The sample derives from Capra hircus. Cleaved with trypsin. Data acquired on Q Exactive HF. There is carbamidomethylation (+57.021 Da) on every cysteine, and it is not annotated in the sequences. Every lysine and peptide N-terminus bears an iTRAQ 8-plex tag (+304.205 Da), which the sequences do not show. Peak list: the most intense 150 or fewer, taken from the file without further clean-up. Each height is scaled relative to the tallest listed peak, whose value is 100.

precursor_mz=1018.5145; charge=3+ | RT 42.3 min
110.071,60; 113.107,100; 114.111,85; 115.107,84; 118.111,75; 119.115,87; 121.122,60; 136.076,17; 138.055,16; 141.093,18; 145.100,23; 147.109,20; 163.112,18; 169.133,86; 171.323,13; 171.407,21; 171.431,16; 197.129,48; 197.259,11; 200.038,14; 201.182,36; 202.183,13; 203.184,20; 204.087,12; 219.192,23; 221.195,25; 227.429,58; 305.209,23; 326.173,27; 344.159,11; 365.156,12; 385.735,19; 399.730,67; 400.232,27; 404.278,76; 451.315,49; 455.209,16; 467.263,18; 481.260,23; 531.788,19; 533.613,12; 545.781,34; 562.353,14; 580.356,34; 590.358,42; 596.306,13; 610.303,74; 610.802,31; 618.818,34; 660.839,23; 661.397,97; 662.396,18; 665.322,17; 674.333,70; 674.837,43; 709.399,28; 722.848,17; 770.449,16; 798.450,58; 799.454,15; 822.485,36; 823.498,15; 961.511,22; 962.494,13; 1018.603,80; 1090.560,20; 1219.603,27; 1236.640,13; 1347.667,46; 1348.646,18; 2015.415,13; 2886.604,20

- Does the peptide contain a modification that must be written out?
  Yes. To be listed: oxidation on M14.

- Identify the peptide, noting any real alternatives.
  1) VWAHYEEQPVEESM[+15.9949]PVLEEK [0.99]

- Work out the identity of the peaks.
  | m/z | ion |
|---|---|
| 451.315 | y(1) |
| 580.356 | y(2) |
| 709.399 | y(3) |
| 822.485 | y(4) |
| 404.278 | b(1) |
| 590.358 | b(2) |
| 661.397 | b(3) |
| 798.450 | b(4) |
| 399.730 | b(4) 2+ |
| 961.511 | b(5) |
| 481.260 | b(5) 2+ |
| 1090.560 | b(6) |
| 545.781 | b(6) 2+ |
| 1219.603 | b(7) |
| 610.303 | b(7) 2+ |
| 1347.667 | b(8) |
| 674.333 | b(8) 2+ |
| 722.848 | b(9) 2+ |
| 562.353 | y(2)-H2O |
| 665.322 | b(8)-H2O 2+ |
| 169.133 | int. PV-CO |
| 197.129 | int. PV |
| 344.159 | int. M[+15.9949]PV |
| 455.209 | int. PVEE |
| 110.071 | imm(H) |
| 136.076 | imm(Y) |
| 305.209 | tag ion |
| 113.107 | reporter |
| 114.111 | reporter |
| 115.107 | reporter |
| 118.111 | reporter |
| 119.115 | reporter |
| 121.122 | reporter |
| 400.232 | b(4) 2+ M+1 |
| 610.802 | b(7) 2+ M+1 |
| 662.396 | b(3) M+1 |
| 674.837 | b(8) 2+ M+1 |
| 799.454 | b(4) M+1 |

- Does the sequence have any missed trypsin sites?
  No missed sites.

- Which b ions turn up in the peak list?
  b1, b2, b3, b4, b5, b6, b7, b8 and b9.